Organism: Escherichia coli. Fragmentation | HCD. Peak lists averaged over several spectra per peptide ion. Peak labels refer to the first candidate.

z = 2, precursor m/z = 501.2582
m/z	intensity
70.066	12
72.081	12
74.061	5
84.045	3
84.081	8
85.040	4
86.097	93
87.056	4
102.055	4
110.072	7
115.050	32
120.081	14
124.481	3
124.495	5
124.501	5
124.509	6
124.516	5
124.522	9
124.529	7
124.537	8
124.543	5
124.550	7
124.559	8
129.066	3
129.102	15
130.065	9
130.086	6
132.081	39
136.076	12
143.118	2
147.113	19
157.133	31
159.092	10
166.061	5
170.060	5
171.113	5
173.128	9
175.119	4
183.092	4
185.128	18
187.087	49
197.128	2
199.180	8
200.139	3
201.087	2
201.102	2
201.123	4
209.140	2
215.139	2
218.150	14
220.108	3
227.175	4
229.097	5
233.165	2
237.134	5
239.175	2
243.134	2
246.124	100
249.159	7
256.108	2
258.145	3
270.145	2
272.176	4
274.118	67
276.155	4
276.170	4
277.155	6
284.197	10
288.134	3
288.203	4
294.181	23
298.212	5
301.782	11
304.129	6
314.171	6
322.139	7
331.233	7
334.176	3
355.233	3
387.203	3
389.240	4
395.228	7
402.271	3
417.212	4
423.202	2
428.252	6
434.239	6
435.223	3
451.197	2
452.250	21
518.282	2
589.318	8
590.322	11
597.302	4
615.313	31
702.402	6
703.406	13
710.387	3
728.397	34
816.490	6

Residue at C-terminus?
Lysine (K).

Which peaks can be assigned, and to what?
a2 246.12 | L/I immonium 86.10 | b2 274.12 | y6 728.40 | y5 615.31 | y2 294.18 | y4 452.25 | y1 147.11 | y1-H2O 129.10 | F immonium 120.08 | Y immonium 136.08 | W immonium 159.09 | K-NH3 immonium 84.08 | y3 395.23 | YGT internal 322.14 | y1-NH3 130.09 | y2-NH3 277.16 | y4-H2O 434.24 | YGT-H2O internal 304.13 | T immonium 74.06 | y5-H2O 597.30 | y2-H2O 276.17 | y6-H2O 710.39 | LYG internal 334.18 | b3 387.20 | y4-NH3 435.22 | b2-H2O 256.11

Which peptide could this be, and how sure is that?
SWLYGTFK 99%

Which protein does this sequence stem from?
Protein YceI (yceI, P0A8X2), residues 46 to 53.